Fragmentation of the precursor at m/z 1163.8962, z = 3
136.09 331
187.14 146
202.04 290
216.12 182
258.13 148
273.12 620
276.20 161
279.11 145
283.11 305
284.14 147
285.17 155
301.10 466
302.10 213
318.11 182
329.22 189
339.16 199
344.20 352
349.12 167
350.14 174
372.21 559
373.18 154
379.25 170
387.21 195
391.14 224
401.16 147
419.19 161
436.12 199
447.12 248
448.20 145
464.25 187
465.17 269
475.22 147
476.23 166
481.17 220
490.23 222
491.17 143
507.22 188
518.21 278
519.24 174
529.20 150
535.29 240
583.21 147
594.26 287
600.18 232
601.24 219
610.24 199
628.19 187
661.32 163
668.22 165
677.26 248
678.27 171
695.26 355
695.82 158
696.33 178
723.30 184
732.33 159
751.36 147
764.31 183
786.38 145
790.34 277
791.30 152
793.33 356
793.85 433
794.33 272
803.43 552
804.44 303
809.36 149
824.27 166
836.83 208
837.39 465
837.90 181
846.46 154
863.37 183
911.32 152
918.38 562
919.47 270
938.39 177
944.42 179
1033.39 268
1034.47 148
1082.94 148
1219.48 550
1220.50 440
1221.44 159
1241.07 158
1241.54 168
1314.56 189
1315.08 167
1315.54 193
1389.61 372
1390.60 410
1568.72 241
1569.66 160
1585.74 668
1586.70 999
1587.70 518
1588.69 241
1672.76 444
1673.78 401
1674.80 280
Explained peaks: y2 +EK = 276.20 | y4 +IE = 518.21 | y6 +RE = 803.43 | y7 +D = 918.38 | y8 +D = 1033.39 | y9 +W = 1219.48 | y9(2+) = 610.24 | y11 +GI = 1389.61 | y11(2+) = 695.26 | y13 +PV = 1585.74 | y13(2+) = 793.33 | y14 +S = 1672.76 | y14(2+) = 837.39 | y21(2+) = 1241.07 | b2 +VS = 187.14 | b3 +N = 301.10 | b4 +A = 372.21 | b5 +Y = 535.29 | b8 +TNI = 863.37 | y2-18 = 258.13 | y6-17 = 786.38 | y10-17 = 1315.54 | y13-17 = 1568.72 | b3-18 = 283.11 | b7-18 = 732.33 | a3 = 273.12 | a5 = 507.22 | y10-18 or y22(2+) = 1314.56 | immonium Y = 136.09 | b4 isotope = 373.18 | y6 isotope = 804.44 | y7 isotope = 919.47 | y8 isotope = 1034.47 | y9 isotope = 1220.50 | y13-17 isotope = 1569.66 | y14 isotope = 1673.78
Potential peptides:
- VSNAYTNIFSDDYLTLSPVGIWDDREIEEK: 0.99
Elemental formula: C156H233N37O54; Monoisotopic mass: 3488.6624 Da; Precursor mass error: +1.3 ppm; Organism: Trichodesmium erythraeum; Order taken from the database: V1-S2, T6-I8, S10-L16, P18-V19, G20-I21, R25-E26, I27-E28, E29-K30

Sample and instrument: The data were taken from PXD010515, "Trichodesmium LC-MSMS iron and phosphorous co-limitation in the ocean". The specimen is from Trichodesmium erythraeum IMS101. Conditions of this sample: strain: IMS101. Proteolysis: trypsin. Instrument = Orbitrap Fusion. Low-resolution MS/MS; allow 0.5 m/z on fragment masses.